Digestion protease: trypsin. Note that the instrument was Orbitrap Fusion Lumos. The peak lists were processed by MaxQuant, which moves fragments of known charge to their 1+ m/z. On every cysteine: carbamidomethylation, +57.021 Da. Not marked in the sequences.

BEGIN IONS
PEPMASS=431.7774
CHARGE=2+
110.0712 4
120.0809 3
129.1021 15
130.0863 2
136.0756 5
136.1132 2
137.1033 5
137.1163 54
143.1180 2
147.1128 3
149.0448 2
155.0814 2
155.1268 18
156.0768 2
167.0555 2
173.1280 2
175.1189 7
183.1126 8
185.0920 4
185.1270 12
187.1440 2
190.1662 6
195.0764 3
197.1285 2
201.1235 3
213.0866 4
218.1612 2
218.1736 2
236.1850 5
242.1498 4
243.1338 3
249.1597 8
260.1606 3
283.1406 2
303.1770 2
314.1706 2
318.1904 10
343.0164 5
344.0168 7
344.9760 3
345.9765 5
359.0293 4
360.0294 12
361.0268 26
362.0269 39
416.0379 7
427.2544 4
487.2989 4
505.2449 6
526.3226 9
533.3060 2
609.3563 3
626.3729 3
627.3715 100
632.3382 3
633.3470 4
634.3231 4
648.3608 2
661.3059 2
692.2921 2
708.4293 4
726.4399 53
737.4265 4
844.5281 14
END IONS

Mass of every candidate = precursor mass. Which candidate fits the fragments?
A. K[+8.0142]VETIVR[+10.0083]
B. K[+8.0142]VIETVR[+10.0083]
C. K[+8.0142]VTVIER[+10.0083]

The answer is C.

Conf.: 99%
Assignments: 185.1270: y1, 218.1736: b2-H2O, 236.1850: b2, 314.1706: y2, 427.2544: y3, 526.3226: y4, 609.3563: y5-H2O, 627.3715: y5, 708.4293: y6-H2O, 726.4399: y6